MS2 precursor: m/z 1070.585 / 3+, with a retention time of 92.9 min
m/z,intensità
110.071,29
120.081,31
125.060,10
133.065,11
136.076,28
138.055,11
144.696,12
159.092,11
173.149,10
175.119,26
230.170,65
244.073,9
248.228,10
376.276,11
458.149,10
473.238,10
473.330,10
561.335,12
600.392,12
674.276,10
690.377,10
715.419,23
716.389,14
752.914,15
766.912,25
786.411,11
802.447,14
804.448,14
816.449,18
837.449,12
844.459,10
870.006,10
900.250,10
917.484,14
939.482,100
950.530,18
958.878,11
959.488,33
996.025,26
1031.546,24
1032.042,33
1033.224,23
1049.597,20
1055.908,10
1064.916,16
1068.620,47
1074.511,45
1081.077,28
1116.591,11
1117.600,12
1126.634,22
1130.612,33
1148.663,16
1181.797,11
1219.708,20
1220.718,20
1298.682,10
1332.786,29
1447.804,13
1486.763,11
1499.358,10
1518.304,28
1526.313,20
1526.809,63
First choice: IK(tmt)EDEDDK(tmt)TVMDLAVVLFETATLR (confident)
Modifications: a TMT 6/10/11-plex tag on K2 and a TMT 6/10/11-plex tag on K8; Formula: C136[13C]8H239N31[15N]2O46S; Share of listed intensity explained: 62%; Bonds covered: 18 of 23; Protein match: Endoplasmin (Hsp90b1, P08113); Location: 701-724
Matched peaks:
ion	m/z
imm. F	120.081
y1	175.119
intact tag	230.170
y5	561.335
b3	600.392
y6	690.377
b4	715.419
b8^2+	716.389
b9^2+	766.912
b10^2+	816.449
y7	837.449
b5	844.459
b12^2+	939.482
y8	950.530
b6	959.488
b13^2+	996.025
b14^2+	1031.546
b14^2+ 13C	1032.042
y9	1049.597
precursor-NH3^3+	1064.916
y17^2+	1068.620
b7	1074.511
b15^2+	1081.077
b16^2+	1130.612
y10	1148.663
y11	1219.708
y11 13C	1220.718
y12	1332.786
y13	1447.804
b23^2+	1518.304

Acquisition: The biological material was derived from Mus musculus. Cleaved with trypsin. The fragmentation method was HCD, and the measurements were made on Orbitrap Exploris 240.